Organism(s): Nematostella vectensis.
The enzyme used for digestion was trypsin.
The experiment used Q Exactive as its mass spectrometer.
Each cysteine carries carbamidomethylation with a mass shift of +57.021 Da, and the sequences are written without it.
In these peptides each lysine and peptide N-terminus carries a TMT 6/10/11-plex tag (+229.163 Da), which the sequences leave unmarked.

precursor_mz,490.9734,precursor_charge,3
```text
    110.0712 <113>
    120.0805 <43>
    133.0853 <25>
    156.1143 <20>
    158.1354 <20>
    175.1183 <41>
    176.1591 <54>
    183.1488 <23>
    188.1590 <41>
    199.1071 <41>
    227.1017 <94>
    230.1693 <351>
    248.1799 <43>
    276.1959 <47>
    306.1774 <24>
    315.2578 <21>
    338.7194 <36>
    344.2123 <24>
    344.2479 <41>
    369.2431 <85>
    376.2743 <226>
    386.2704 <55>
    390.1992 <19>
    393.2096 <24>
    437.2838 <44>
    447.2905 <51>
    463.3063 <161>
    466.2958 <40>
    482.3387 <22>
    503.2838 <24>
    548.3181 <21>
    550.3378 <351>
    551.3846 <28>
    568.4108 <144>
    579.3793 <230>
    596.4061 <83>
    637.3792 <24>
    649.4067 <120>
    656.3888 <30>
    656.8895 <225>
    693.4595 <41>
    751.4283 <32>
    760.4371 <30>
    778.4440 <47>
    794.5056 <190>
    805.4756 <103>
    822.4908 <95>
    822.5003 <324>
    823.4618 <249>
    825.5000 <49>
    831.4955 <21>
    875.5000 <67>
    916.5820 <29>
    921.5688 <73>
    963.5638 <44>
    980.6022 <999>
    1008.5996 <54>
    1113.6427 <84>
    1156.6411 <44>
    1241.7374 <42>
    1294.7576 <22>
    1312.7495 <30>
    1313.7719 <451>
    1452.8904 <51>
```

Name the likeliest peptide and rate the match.
RPLPEVSSK (high)

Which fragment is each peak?
mz,ion
376.2743,y1 +K
463.3063,y2 +S
550.3378,y3 +S
649.4067,y4 +V
778.4440,y5 +E
875.5000,y6 +P
386.2704,b1 +R
596.4061,b3 +PL
693.4595,b4 +P
822.5003,b5 +E
921.5688,b6 +V
1008.5996,b7 +S
548.3181,b8^2+ +S
760.4371,y5-H2O
466.2958,b2-NH3
579.3793,b3-NH3
338.7194,b4-NH3^2+
805.4756,b5-NH3
568.4108,a3
794.5056,a5
980.6022,a7
230.1693,cleaved tag

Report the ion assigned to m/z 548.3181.
The identity of the m/z 548.3181 peak is b8^2+: the first 8 residues (RPLPEVSS), charge 2+.

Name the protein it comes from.
C2 domain-containing protein (NEMVEDRAFT_v1g50027, A7SHC4), residues 487 to 495.

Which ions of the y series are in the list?
y1, y2, y3, y4, y5 and y6.